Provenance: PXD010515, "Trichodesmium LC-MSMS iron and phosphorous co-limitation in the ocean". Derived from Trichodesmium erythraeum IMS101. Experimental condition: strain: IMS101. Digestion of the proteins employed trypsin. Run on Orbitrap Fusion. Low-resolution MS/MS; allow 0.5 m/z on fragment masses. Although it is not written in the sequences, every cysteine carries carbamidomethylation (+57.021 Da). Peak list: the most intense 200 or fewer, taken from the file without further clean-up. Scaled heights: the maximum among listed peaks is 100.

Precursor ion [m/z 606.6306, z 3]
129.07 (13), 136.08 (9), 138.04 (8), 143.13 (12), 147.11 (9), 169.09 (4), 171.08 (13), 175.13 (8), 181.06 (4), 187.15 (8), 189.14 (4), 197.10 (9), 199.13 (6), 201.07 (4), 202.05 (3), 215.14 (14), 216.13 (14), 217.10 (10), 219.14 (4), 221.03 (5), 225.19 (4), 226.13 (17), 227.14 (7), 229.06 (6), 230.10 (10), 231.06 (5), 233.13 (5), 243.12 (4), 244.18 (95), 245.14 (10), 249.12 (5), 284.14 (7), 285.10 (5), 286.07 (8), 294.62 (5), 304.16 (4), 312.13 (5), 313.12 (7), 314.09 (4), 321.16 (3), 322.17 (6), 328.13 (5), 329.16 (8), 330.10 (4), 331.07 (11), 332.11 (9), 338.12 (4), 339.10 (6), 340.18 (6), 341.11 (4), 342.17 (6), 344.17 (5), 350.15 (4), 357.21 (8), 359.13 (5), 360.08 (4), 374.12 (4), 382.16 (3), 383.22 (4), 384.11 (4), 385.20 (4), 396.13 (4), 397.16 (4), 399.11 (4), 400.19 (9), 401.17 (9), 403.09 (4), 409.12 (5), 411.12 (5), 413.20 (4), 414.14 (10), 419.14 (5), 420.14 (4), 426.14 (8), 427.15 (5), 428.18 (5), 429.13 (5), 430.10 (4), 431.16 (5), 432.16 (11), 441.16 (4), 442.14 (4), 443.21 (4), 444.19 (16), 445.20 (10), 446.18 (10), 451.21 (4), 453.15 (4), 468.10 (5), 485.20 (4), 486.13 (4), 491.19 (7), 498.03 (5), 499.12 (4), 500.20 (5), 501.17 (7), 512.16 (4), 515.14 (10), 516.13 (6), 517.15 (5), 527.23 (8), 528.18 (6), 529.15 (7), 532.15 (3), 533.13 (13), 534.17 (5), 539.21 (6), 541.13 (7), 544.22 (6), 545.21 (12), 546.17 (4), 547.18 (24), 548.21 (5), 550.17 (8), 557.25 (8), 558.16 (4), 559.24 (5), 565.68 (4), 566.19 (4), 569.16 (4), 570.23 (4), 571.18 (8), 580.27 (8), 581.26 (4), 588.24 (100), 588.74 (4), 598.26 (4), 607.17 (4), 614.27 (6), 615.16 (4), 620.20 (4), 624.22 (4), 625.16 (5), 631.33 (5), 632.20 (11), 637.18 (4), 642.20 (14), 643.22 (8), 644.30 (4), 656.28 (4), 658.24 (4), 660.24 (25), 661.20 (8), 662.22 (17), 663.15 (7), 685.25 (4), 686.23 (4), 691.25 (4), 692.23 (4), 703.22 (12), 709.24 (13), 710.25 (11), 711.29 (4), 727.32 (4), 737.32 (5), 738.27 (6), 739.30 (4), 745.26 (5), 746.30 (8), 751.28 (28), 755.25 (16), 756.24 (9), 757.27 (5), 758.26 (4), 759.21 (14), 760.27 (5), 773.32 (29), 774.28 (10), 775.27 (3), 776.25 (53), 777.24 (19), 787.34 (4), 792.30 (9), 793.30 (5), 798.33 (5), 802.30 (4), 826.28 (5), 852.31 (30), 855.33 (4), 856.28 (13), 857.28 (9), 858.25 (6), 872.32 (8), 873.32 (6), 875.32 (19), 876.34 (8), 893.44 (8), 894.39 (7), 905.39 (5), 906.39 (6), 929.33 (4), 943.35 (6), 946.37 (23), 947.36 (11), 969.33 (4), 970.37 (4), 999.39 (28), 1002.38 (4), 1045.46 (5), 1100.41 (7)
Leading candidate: TDSQLDLVAVNDTSDPK
Probability correct: 0.99
Molecular formula: C75H124N20O32
Calculated monoisotopic mass: 1816.8691 Da
Mass error: +0.5 ppm
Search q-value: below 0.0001
Stretches of unproven order: T1-Q4
Assignments:
m/z 129.07: y1-H2O
m/z 147.11: y1
m/z 226.13: y2-H2O
m/z 244.18: y2
m/z 359.13: y3
m/z 432.16: b4
m/z 446.18: y4
m/z 545.21: b5
m/z 546.17: b5 13C
m/z 547.18: y5
m/z 548.21: y5 13C
m/z 580.27: y11 2+
m/z 632.20: a6
m/z 642.20: b6-H2O
m/z 660.24: b6
m/z 661.20: b6 13C
m/z 662.22: y6
m/z 663.15: y6 13C
m/z 755.25: b7-H2O
m/z 759.21: y7-NH3
m/z 760.27: y7-NH3 13C
m/z 773.32: b7
m/z 774.28: b7 13C
m/z 776.25: y7
m/z 777.24: y7 13C
m/z 872.32: b8
m/z 875.32: y8
m/z 876.34: y8 13C
m/z 946.37: y9
m/z 947.36: y9 13C
m/z 1045.46: y10